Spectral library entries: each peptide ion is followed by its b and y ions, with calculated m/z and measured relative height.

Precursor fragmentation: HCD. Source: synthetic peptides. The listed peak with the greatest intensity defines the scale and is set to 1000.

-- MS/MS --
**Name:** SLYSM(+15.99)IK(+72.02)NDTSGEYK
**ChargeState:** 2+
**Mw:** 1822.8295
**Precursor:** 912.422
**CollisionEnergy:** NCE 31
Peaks
(147.113 431) y1
(201.123 797) b2
(310.176 340) y2
(364.187 301) b3
(439.219 35) y3
(456.231 285) b7++
(496.240 81) y4
(583.272 342) y5
(598.254 72) b5
(684.320 140) y6
(693.316 108) b12++
(711.338 118) b6
(799.347 131) y7
(1113.506 1000) y9
(1226.590 408) y10
(1373.625 95) y11
(1460.657 96) y12
(1514.668 12) b13
(1623.721 14) y13

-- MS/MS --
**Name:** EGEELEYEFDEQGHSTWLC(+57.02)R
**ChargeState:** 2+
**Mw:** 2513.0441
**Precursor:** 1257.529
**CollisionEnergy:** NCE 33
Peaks
(175.119 727) y1
(316.114 703) b3
(335.150 672) y2
(448.234 449) y3
(735.361 515) y5
(822.393 627) y6
(1016.473 1000) y8
(1273.574 532) y10

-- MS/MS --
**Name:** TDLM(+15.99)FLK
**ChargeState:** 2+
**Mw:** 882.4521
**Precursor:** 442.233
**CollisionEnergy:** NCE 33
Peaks
(147.113 1000) y1
(217.082 379) b2
(330.166 469) b3
(624.270 101) b5

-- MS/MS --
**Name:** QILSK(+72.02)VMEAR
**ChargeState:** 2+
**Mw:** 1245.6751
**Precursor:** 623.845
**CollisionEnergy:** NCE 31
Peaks
(175.119 489) y1
(242.150 400) b2
(246.156 477) y2
(355.234 126) b3
(375.199 156) y3
(403.215 122) y6++
(442.266 54) b4
(446.731 37) y7++
(501.270 68) b8++
(503.273 57) y8++
(506.239 394) y4
(605.308 854) y5
(805.424 404) y6
(872.491 5) b7
(892.456 584) y7
(1001.534 1) b8
(1005.540 1000) y8
(1072.571 6) b9
(1118.624 48) y9

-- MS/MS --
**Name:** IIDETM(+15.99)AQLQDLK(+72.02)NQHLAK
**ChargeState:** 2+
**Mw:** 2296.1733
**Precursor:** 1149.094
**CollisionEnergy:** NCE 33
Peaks
(147.113 200) y1
(218.150 279) y2
(227.175 334) b2
(331.234 433) y3
(342.202 484) b3
(468.293 585) y4
(471.245 181) b4
(710.394 665) y6
(910.510 530) y7
(1023.595 792) y8
(1138.621 794) y9
(1266.680 594) y10
(1379.764 1000) y11
(1507.823 489) y12
(1578.860 532) y13

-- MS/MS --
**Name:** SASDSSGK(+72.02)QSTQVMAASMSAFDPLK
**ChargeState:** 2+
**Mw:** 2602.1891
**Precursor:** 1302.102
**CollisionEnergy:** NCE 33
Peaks
(147.113 156) y1
(159.076 83) b2
(260.197 90) y2
(357.250 1000) y3
(472.277 223) y4
(619.345 128) y5
(690.382 113) y6
(777.414 241) y7
(792.337 187) b8
(908.455 129) y8
(920.396 143) b9
(995.487 373) y9
(1066.524 324) y10
(1137.561 320) y11
(1268.601 561) y12
(1367.670 313) y13
(1495.728 173) y14
(1596.776 169) y15
(1683.808 300) y16
(1811.867 113) y17

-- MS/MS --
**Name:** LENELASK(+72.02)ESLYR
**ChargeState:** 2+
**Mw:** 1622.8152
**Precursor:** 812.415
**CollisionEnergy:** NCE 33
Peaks
(175.119 861) y1
(243.134 354) b2
(338.182 361) y2
(357.177 320) b3
(451.266 148) y3
(538.298 477) y4
(667.341 461) y5
(867.457 1000) y6
(1025.526 349) y8
(1449.711 541) b12

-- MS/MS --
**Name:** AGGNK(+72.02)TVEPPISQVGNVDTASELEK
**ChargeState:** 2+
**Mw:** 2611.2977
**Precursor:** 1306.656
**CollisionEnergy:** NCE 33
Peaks
(300.130 369) b4
(500.246 428) b5
(605.314 412) y5
(892.457 429) y17++
(1162.559 570) y11
(1476.718 386) y14
(1686.854 405) y16
(1783.907 1000) y17

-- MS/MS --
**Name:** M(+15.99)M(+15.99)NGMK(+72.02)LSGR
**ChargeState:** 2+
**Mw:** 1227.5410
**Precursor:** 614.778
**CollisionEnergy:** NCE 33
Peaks
(175.119 93) y1
(232.140 184) y2
(295.078 240) b2
(316.690 21) y5++
(319.172 637) y3
(382.210 16) y6++
(409.121 41) b3
(410.721 7) y7++
(432.257 584) y4
(466.142 70) b4
(467.742 16) y8++
(541.260 56) y9++
(597.183 40) b5
(632.373 498) y5
(763.413 231) y6
(797.299 15) b6
(820.435 668) y7
(910.383 12) b7
(934.477 1000) y8
(1081.513 83) y9

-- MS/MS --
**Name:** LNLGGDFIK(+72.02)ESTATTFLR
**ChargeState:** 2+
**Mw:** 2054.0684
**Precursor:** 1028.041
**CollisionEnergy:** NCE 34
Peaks
(175.119 393) y1
(228.134 634) b2
(288.203 169) y2
(341.218 54) b3
(435.271 85) y3
(536.319 115) y4
(637.367 96) y5
(708.404 108) y6
(717.357 74) b7
(809.452 123) y7
(896.484 522) y8
(1025.526 587) y9
(1225.642 1000) y10
(1338.726 374) y11
(1485.795 176) y12
(1600.822 117) y13
(1657.843 127) y14
(1714.865 181) y15